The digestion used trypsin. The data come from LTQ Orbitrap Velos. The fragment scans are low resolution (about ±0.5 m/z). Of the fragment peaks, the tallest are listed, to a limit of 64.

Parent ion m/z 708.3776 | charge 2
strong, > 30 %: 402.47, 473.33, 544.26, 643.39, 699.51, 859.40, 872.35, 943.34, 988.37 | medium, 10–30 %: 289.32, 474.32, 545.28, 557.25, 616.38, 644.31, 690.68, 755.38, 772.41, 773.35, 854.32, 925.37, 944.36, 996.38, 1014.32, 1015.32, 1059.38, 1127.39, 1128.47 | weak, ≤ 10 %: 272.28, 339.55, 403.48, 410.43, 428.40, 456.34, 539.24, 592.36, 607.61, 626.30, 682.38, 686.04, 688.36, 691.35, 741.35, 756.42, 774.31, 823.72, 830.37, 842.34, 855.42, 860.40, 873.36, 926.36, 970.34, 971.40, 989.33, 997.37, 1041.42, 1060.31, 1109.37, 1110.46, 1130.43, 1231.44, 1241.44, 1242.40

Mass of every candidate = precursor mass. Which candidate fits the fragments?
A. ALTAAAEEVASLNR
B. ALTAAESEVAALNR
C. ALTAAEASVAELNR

Answer: B
Matched b and y ions by option: 11 for A, 20 for B and 13 for C.

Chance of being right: 0.99
Explained peaks:
- 473.33: y4+
- 699.51: prec-H2O++
- 943.34: b10+
- 544.26: y5+
- 643.39: y6+
- 859.40: y8+
- 988.37: y9+
- 402.47: y3+
- 872.35: b9+
- 1014.32: b11+
- 1127.39: b12+
- 944.36: b10+ M+1
- 772.41: y7+
- 925.37: b10-H2O+
- 1059.38: y10+
- 854.32: b9-H2O+
- 289.32: y2+
- 616.38: y12++ or a7+
- 474.32: y4+ M+1
- 557.25: b6+
- 996.38: b11-H2O+
- 755.38: b8-H2O+ or y7-NH3+
- 1128.47: b12+ M+1
- 1015.32: b11+ M+1
- 545.28: y5+ M+1
- 860.40: y8+ M+1
- 626.30: b7-H2O+ or y6-NH3+
- 539.24: b6-H2O+
- 989.33: y9+ M+1
- 926.36: b10-H2O+ M+1
- 1060.31: y10+ M+1
- 873.36: b9+ M+1
- 403.48: y3+ M+1
- 1130.43: y11+
- 997.37: b11-H2O+ M+1
- 970.34: y9-H2O+
- 855.42: b9-H2O+ M+1
- 1241.44: b13+
- 456.34: y4-NH3+
- 1041.42: y10-H2O+
- 1231.44: y12+
- 842.34: y8-NH3+